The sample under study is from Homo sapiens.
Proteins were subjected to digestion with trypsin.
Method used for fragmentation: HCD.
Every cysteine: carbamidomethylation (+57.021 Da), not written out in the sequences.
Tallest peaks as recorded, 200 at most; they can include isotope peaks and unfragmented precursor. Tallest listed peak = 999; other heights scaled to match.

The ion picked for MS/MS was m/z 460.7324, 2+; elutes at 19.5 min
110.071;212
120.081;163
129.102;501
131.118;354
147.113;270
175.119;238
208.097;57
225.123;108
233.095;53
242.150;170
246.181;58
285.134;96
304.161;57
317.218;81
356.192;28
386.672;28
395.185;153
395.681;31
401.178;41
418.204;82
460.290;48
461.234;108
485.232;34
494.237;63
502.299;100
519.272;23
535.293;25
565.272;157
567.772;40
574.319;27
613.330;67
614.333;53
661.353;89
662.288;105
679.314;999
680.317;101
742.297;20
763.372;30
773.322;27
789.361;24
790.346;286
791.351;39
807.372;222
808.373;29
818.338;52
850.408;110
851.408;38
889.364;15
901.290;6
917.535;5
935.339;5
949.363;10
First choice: LQNFNER [near certain]
Mods: none | Molecular formula: C39H61N13O13 | Precursor error: -1.0 ppm | Intensity explained: 53% | Bonds covered: 6 of 6 | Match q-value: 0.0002 | Protein match: Serine/threonine-protein kinase Nek1 (NEK1, Q96PY6) | Protein positions: 566-572 | Species: Homo sapiens | Order taken from the database: none
Annotation: 120.081: Imm-F, 175.119: y1, 225.123: b2-NH3, 242.150: b2, 304.161: y2, 356.192: b3, 395.185: y6-H2O^2, 395.681: y6-NH3^2, 401.178: y3-NH3, 418.204: y3, 565.272: y4, 662.288: y5-NH3, 679.314: y5, 680.317: y5 iso1, 789.361: y6-H2O, 790.346: y6-NH3, 791.351: y6-NH3 iso1, 807.372: y6, 808.373: y6 iso1